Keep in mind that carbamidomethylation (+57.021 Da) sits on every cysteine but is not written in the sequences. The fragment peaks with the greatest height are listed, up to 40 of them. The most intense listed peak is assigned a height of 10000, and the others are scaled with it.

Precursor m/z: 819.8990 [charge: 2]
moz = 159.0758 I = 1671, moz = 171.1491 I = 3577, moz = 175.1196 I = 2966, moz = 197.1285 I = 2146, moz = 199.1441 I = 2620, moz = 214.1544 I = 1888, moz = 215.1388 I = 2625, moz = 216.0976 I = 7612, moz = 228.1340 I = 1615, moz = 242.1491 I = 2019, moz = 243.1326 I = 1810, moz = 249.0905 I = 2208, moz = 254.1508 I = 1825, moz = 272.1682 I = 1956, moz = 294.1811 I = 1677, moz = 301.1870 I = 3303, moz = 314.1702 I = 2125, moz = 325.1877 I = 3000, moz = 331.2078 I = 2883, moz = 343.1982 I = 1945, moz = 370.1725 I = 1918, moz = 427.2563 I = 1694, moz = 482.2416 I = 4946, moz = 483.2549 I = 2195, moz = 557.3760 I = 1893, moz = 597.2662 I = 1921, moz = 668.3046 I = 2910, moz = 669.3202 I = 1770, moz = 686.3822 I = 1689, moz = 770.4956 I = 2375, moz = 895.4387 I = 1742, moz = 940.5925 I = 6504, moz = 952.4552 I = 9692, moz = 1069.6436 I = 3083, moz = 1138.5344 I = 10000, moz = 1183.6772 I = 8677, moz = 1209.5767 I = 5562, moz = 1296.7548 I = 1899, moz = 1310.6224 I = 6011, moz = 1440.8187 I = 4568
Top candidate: SAGLTAWGNIADGMFK
How sure: very high
Elemental formula: C73H111N19O22S; Calculated mass: 1637.7872 Da; Explained intensity: 50%; Cleavages seen: 11 of 15; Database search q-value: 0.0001; Source protein: Porin (aq_1862, O67714); Measured neutral mass: 1637.783 Da; Order taken from the database: S1-A2, N9-I10, G13-M14, F15-K16
Annotated peaks:
b2: 159.0758
int(LT-18): 197.1285
int(LT): 215.1388
b3: 216.0976
int(NI): 228.1340
int(AGL): 242.1491
y2: 294.1811
int(AGLT): 343.1982
y4: 482.2416
b6-18: 483.2549
y5: 597.2662
y6: 668.3046
y8: 895.4387
y9: 952.4552
y10: 1138.5344
y11: 1209.5767
y12: 1310.6224

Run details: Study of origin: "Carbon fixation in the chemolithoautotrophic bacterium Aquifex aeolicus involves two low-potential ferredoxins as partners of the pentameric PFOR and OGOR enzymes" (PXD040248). Organism(s): Aquifex aeolicus. Recorded for this sample: strain: VF5; material: cells; medium: SME mineral medium with thiosulfate under H2/CO2; time: late exponential phase; extract: total protein extract (5% SDS), S-Trap digestion. The protease used was trypsin. Instrument: Q Exactive (fragmentation by HCD).